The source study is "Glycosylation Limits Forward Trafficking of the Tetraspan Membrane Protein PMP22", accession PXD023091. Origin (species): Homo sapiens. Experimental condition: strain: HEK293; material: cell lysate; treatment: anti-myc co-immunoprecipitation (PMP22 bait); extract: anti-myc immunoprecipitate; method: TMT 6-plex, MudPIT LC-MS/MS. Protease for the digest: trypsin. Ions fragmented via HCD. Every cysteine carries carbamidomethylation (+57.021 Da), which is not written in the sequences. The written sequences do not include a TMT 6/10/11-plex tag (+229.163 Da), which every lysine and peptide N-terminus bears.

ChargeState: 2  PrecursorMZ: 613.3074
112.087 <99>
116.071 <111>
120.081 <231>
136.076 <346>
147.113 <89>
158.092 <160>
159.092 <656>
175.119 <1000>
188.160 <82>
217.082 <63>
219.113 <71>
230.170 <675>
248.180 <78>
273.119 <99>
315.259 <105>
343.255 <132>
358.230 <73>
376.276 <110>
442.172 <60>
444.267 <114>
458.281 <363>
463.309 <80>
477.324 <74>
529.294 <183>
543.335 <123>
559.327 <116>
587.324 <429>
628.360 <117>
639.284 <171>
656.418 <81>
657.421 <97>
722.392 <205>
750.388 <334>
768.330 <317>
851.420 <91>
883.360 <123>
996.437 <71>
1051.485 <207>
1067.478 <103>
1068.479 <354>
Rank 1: LDEYWDR
Confidence in the match: near certain, 99%
Protein match: tRNA (34-2'-O)-methyltransferase regulator WDR6 (WDR6, Q9NNW5)
Matched peaks:
| m/z | ion |
|---|---|
| 112.087 | immonium R-17 |
| 136.076 | immonium Y |
| 158.092 | y_1-17 |
| 159.092 | immonium W |
| 175.119 | y_1 |
| 230.170 | whole tag |
| 273.119 | y_2-17 |
| 315.259 | a_1 |
| 343.255 | b_1 |
| 458.281 | b_2 |
| 559.327 | a_3 |
| 587.324 | b_3 |
| 639.284 | y_4 |
| 722.392 | a_4 |
| 750.388 | b_4 |
| 768.330 | y_5 |
| 883.360 | y_6 |
| 1051.485 | b_6 |